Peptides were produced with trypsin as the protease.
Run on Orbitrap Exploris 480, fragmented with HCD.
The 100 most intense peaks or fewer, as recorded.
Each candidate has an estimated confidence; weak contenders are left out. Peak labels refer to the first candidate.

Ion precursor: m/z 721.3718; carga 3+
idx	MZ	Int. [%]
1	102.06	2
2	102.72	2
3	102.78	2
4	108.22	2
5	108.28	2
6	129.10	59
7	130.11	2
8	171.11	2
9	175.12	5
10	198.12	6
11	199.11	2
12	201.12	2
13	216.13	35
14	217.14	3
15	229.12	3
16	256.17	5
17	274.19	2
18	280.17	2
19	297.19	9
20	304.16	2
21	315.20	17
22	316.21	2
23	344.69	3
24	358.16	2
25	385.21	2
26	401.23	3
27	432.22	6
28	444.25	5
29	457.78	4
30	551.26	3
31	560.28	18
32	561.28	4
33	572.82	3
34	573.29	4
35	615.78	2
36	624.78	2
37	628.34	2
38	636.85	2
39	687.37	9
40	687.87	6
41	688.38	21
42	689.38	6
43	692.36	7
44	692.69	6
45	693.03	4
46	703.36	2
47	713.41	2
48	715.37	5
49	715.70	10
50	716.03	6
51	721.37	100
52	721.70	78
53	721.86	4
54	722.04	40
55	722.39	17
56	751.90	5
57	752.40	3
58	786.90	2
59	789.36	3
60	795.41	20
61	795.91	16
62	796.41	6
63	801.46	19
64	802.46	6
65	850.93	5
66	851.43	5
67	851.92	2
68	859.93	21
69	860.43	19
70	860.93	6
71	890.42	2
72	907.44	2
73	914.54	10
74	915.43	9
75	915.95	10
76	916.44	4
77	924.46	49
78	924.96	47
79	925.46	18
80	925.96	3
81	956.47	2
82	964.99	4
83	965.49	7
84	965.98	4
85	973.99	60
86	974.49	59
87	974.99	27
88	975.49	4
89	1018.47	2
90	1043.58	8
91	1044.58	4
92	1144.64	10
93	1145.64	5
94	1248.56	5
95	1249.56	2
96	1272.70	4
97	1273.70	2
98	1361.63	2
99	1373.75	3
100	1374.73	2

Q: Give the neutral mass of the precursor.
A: It comes to 2161.094 Da, via (m/z − 1.00728) × 3.

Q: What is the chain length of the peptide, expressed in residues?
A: Number of residues: 18.

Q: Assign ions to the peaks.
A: [(102.06, "imm. E"), (175.12, "y1"), (198.12, "b2-H2O"), (199.11, "b2-NH3"), (201.12, "internal VE-CO"), (216.13, "b2"), (217.14, "b2 iso1"), (229.12, "internal VE"), (297.19, "b3-H2O"), (304.16, "y2"), (315.20, "b3"), (316.21, "b3 iso1"), (344.69, "y5^2"), (358.16, "internal VEE"), (401.23, "y6^2"), (432.22, "y3"), (444.25, "b4"), (457.78, "y7^2"), (551.26, "b10-H2O^2"), (560.28, "y4"), (561.28, "y4 iso1"), (572.82, "y9^2"), (573.29, "b5"), (615.78, "b11-H2O^2"), (628.34, "y10-NH3^2"), (636.85, "y10^2"), (687.37, "y11^2"), (687.87, "y11^2 iso1"), (688.38, "y5"), (689.38, "y5 iso1"), (692.36, "y17^3"), (692.69, "y17^3 iso1"), (693.03, "y17^3 iso2"), (715.37, "precursor-H2O^3"), (715.70, "precursor-NH3^3"), (716.03, "precursor-NH3^3 iso1"), (721.37, "precursor^3"), (721.70, "precursor^3 iso1"), (722.04, "precursor^3 iso2"), (751.90, "y12^2"), (752.40, "y12^2 iso1"), (786.90, "y13-NH3^2"), (789.36, "b7"), (795.41, "y13^2"), (795.91, "y13^2 iso1"), (796.41, "y13^2 iso2"), (801.46, "y6"), (802.46, "y6 iso1"), (850.93, "y14-H2O^2"), (851.43, "y14-H2O^2 iso1"), (859.93, "y14^2"), (860.43, "y14^2 iso1"), (860.93, "y14^2 iso2"), (890.42, "b8"), (914.54, "y7"), (915.95, "y15-NH3^2"), (916.44, "y15-NH3^2 iso1"), (924.46, "y15^2"), (924.96, "y15^2 iso1"), (925.46, "y15^2 iso2"), (925.96, "y15^2 iso3"), (964.99, "y16-H2O^2"), (965.49, "y16-H2O^2 iso1"), (965.98, "y16-H2O^2 iso2"), (973.99, "y16^2"), (974.49, "y16^2 iso1"), (974.99, "y16^2 iso2"), (975.49, "y16^2 iso3"), (1018.47, "b9"), (1043.58, "y8"), (1044.58, "y8 iso1"), (1144.64, "y9"), (1145.64, "y9 iso1"), (1248.56, "b11"), (1249.56, "b11 iso1"), (1272.70, "y10"), (1273.70, "y10 iso1"), (1373.75, "y11")]

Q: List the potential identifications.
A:
- SKVEESETQTEILKQQER [99%]